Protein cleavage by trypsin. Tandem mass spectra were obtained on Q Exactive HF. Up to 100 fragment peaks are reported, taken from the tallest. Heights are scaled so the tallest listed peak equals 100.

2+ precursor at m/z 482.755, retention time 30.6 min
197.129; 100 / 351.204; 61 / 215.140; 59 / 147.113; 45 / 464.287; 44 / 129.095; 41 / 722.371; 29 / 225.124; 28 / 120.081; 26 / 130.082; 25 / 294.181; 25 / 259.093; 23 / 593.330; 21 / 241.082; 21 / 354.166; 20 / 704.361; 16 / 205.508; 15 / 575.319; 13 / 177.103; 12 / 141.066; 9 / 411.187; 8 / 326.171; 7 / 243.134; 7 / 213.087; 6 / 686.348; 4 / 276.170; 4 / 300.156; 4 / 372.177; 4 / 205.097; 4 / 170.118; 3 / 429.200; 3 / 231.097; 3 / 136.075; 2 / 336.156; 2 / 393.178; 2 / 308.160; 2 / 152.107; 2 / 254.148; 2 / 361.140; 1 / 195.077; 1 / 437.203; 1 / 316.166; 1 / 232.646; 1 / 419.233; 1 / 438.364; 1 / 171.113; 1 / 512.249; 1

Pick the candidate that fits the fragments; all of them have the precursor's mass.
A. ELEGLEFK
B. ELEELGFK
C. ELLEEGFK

B, ELEELGFK. Compare the matched b and y ions: 7 for A, 9 for B and 5 for C.

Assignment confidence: 0.99
Fragment ions:
imm(F): 120.081
y1: 147.113
int(LG): 171.113
int(GF-CO): 177.103
int(GF): 205.097
a2: 215.140
b2-H2O: 225.124
int(EE-CO): 231.097
y4++: 232.646
int(EE-H2O): 241.082
b2: 243.134
int(EE): 259.093
y2-H2O: 276.170
y2: 294.181
int(ELG): 300.156
y3: 351.204
b3-H2O: 354.166
b3: 372.177
int(EELG): 429.200
y4: 464.287
y5-H2O: 575.319
y5: 593.330
y6-H2O: 704.361
y6: 722.371